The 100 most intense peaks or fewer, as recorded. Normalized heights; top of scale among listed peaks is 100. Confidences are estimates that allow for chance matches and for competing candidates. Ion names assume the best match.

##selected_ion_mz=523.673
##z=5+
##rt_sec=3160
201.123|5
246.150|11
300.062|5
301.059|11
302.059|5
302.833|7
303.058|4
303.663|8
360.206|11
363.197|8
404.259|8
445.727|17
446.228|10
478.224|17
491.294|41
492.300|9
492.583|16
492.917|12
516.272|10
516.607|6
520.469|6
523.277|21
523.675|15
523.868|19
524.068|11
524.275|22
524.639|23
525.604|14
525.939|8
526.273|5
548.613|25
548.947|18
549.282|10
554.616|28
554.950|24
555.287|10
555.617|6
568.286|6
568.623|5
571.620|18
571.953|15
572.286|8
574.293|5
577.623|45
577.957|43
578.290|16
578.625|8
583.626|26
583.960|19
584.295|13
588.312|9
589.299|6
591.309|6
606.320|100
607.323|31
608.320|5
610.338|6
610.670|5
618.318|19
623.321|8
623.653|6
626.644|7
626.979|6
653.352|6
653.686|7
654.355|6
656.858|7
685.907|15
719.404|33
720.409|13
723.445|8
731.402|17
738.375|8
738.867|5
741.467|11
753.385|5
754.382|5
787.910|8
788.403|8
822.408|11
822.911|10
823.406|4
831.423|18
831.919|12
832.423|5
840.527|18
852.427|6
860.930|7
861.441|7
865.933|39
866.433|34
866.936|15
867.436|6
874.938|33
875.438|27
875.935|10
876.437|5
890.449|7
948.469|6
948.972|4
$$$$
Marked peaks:
246.150: y4^2
303.663: y5^2
360.206: y6^2
404.259: y3
445.727: b8^2
446.228: b8^2 13C
491.294: y4
492.300: y4 13C
492.583: b13^3
492.917: b13^3 13C
523.675: p^5
525.604: b14^3
525.939: b14^3 13C
526.273: b14^3 13C2
554.616: b15^3
554.950: b15^3 13C
555.287: b15^3 13C2
555.617: b15^3 13C3
583.626: b16^3
583.960: b16^3 13C
584.295: b16^3 13C2
588.312: y5-H2O
589.299: y5-NH3
606.320: y5
607.323: y5 13C
608.320: y5 13C2
719.404: y6
720.409: y6 13C
738.375: b13^2
787.910: b14^2
822.408: b15-H2O^2
822.911: b15-H2O^2 13C
823.406: b15-H2O^2 13C2
831.423: b15^2
831.919: b15^2 13C
832.423: b15^2 13C2
865.933: b16-H2O^2
866.433: b16-H2O^2 13C
866.936: b16-H2O^2 13C2
867.436: b16-H2O^2 13C3
874.938: b16^2
875.438: b16^2 13C
875.935: b16^2 13C2
876.437: b16^2 13C3
890.449: b8
948.469: b17^2
948.972: b17^2 13C
Match: HEARPLADLRDNSVSSFLDSTRK (prob. 99%)
Calculated monoisotopic mass: 2613.3259 Da
Share of listed intensity explained: 56%
Cleavages seen: 9 of 22
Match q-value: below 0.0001
From protein: Protein PML (Pml, Q60953)
Taxon: Mus musculus
Precursor neutral mass: 2613.329 Da
Residues the ladder does not order: H1-D8, L9-S13, T21-K23

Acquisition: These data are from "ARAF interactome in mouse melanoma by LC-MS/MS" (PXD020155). Sample: Mus musculus. Sample conditions: strain: NRAS-mutated mouse melanoma cells; material: cultured melanoma cells; medium: HAM F-12 with 10% fetal bovine serum; extract: anti-ARAF immunoprecipitation, on-bead tryptic digest. The protease used was trypsin. Precursors were fragmented using HCD; instrument: Q Exactive HF-X.